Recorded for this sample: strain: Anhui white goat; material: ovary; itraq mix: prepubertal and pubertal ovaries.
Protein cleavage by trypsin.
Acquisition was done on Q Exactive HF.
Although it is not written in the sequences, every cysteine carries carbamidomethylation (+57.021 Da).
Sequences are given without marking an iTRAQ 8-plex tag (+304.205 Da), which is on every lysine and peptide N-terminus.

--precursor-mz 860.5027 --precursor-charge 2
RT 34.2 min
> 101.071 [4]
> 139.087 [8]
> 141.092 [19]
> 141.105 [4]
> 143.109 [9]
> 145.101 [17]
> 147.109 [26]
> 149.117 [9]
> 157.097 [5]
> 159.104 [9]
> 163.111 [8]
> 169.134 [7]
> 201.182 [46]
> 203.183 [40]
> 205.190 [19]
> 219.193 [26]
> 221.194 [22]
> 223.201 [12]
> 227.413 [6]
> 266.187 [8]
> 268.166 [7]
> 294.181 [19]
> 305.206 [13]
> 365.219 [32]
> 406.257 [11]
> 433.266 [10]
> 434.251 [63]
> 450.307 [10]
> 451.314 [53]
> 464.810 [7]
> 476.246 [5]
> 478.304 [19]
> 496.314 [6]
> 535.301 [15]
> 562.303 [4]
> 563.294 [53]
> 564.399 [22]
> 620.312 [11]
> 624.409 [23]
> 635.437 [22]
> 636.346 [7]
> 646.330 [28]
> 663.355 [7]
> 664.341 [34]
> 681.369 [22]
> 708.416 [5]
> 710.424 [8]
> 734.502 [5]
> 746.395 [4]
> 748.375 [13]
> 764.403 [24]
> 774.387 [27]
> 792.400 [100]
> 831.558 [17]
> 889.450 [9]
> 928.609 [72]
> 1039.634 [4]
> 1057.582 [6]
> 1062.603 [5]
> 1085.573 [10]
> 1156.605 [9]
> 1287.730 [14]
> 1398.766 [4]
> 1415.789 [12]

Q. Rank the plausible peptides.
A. EETQPPVALK (secure)

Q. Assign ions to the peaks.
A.
m/z 451.314: y1
m/z 564.399: y2
m/z 635.437: y3
m/z 734.502: y4
m/z 831.558: y5
m/z 928.609: y6
m/z 464.810: y6++
m/z 434.251: b1
m/z 563.294: b2
m/z 664.341: b3
m/z 792.400: b4
m/z 889.450: b5
m/z 1085.573: b7
m/z 1156.605: b8
m/z 1039.634: y7-NH3
m/z 646.330: b3-H2O
m/z 774.387: b4-H2O
m/z 406.257: a1
m/z 535.301: a2
m/z 636.346: a3
m/z 764.403: a4
m/z 1057.582: a7
m/z 268.166: int. PVA
m/z 294.181: int. PPV
m/z 365.219: int. PPVA
m/z 101.071: imm(Q)

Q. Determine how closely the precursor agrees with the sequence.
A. Calculated m/z 860.5087 implies an error of -7.0 ppm.

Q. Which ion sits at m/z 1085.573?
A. The ion b7 accounts for m/z 1085.573: the first 7 residues (EETQPPV), charge 1+.

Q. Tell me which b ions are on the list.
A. b1, b2, b3, b4, b5, b7 and b8.